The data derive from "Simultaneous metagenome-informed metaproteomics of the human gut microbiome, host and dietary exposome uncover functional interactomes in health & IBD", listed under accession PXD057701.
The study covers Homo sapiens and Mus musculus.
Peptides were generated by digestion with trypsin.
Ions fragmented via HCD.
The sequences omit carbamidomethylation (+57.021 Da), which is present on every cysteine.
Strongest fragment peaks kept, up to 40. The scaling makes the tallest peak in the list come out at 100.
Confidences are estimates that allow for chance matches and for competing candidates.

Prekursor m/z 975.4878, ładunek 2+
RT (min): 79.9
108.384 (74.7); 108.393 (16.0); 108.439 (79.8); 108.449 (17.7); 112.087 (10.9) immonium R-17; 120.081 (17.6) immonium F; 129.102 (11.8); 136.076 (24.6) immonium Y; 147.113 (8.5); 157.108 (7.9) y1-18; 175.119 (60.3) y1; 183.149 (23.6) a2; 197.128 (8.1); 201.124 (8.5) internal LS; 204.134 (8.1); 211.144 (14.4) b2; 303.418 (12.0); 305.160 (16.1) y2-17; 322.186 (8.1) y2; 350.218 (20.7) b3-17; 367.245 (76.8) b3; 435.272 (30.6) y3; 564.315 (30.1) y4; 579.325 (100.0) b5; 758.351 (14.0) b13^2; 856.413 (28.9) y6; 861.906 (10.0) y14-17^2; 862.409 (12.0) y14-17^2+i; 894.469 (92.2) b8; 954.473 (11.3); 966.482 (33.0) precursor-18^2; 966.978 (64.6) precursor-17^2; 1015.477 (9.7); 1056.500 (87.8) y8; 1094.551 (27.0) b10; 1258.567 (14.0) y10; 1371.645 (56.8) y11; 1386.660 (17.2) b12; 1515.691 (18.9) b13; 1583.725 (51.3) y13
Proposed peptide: PIRPDLSDAEYEELFR
Probability correct: 0.99
Chemical formula: C87H132N22O29 | Mass error: +4.1 ppm | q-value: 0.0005 | Protein's organism: Mus musculus | Neutral mass: 1948.961 Da | Termini: one end was not made by the enzyme